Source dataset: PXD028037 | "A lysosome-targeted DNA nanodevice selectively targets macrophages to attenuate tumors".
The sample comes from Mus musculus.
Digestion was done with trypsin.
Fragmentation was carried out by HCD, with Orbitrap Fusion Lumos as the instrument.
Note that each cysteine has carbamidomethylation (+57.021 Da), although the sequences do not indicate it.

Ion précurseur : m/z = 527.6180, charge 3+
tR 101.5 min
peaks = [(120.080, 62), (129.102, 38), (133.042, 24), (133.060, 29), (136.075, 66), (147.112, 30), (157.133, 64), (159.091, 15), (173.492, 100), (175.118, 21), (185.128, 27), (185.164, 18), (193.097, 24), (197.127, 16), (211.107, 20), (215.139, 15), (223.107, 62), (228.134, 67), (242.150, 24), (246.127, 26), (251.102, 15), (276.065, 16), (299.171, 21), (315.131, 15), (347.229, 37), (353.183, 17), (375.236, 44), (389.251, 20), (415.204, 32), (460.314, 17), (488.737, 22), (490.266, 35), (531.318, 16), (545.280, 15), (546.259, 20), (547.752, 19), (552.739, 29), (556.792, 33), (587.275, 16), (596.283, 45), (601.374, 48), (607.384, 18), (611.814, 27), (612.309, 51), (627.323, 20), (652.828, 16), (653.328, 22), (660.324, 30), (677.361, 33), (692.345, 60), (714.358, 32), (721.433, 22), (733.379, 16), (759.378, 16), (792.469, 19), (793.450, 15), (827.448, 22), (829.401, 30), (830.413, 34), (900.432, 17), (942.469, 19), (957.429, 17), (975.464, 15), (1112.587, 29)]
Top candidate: VQLQGLDLSHN[+0.9840]SLR
Reliability: firm
Runners-up: nothing close
Mods: deamidation on N11
Chemical formula: C67H113N21O23
Mass error: +0.2 ppm
Bonds covered: 9 of 13
Organism: Mus musculus
Stretches of unproven order: V1-Q2, L3-Q4, G5-L6, S12-L13
Fragment ions:
175.118	y1 +R
375.236	y3 +SL
490.266	y4 +N[+0.9840]
627.323	y5 +H
714.358	y6 +S
827.448	y7 +L
942.469	y8 +D
1112.587	y10 +GL
556.792	y10(2+)
677.361	y12(2+) +LQ
228.134	b2 +VQ
611.814	y11-H2O(2+)
612.309	y11-NH3(2+)
211.107	b2-NH3
299.171	LQG internal